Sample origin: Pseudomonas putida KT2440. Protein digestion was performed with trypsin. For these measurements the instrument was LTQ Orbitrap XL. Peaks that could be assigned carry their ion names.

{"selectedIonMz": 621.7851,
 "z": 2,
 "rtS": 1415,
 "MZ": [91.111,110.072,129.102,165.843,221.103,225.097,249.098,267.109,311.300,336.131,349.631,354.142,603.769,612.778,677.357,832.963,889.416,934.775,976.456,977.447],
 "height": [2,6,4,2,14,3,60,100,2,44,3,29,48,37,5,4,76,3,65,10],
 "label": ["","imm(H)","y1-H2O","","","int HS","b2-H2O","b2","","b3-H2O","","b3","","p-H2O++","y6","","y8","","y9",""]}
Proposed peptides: {"EHSPDTETQAK": 0.90}
PTMs: none; Formula: C50H79N15O22; Calculated monoisotopic mass: 1241.5524 Da; Matched intensity: 83%; Protein: Uncharacterized protein (PP_3703, Q88GL8); Organism: Pseudomonas putida; Observed mass: 1241.556 Da; Residues whose order the peaks leave open: E1-H2, P4-D5, T6-K11